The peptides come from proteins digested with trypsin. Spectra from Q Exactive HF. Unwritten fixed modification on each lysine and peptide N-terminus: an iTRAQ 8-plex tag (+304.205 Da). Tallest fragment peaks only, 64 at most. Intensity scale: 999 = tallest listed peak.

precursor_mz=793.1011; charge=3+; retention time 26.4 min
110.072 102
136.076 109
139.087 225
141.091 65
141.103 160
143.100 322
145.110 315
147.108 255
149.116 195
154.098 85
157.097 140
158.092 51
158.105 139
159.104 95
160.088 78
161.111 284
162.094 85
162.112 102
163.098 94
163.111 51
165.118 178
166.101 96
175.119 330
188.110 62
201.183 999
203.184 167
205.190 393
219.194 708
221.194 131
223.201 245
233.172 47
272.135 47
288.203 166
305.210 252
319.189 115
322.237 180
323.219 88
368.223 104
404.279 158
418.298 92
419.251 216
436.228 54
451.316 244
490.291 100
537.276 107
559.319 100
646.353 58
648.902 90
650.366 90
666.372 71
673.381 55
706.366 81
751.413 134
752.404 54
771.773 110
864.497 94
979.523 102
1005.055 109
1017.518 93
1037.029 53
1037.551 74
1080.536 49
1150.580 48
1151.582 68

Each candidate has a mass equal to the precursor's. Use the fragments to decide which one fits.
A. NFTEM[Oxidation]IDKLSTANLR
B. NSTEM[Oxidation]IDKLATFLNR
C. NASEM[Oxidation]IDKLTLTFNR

C.

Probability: 99%
Assignments: 158.092 y1-17; 175.119 y1; 272.135 y2-17; 305.210 tag ion; 419.251 b1; 436.228 y3; 490.291 b2; 537.276 y4; 559.319 b3-18; 648.902 y8^2+; 650.366 y5; 706.366 b4; 751.413 y6; 771.773 precursor-64^3+; 864.497 y7; 1017.518 b7-64